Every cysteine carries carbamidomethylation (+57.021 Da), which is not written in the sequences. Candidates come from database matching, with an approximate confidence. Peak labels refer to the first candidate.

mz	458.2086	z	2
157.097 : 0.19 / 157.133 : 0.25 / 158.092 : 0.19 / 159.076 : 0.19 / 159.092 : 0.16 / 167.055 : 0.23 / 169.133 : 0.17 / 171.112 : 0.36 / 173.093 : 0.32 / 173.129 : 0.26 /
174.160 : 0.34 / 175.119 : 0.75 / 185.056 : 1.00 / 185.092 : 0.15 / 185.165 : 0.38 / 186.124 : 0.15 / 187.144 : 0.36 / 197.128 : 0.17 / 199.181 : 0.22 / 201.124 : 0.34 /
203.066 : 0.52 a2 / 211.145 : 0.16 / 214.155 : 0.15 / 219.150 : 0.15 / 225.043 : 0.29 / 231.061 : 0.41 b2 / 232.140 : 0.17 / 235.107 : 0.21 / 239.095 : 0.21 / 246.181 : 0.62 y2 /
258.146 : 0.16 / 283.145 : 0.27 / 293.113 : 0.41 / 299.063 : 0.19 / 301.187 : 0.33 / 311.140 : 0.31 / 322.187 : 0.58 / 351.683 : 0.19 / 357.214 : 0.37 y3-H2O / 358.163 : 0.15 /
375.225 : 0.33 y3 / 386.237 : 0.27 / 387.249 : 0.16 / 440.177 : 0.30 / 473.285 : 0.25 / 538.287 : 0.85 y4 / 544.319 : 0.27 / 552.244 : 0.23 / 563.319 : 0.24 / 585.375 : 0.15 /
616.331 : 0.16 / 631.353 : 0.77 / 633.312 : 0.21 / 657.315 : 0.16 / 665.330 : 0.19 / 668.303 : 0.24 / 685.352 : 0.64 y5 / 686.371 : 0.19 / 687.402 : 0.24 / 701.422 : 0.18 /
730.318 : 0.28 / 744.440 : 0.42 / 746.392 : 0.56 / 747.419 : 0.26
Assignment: DDFYEVK
Probability correct: 95%
Mods: none
Molecular formula: C42H58N8O15
Calculated mass: 914.4022 Da
Precursor error: +0.5 ppm
Cleavages seen: 4 of 6
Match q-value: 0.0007
Residues the ladder does not order: V6-K7

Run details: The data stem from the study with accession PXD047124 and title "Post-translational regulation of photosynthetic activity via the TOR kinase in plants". The sample was taken from Nicotiana benthamiana. Recorded for this sample: material: leaf; treatment: biotin labelling; time: 2 h; extract: streptavidin enrichment of biotinylated proteins. Peptides were generated by digestion with trypsin. Instrument and fragmentation method: Q Exactive, HCD.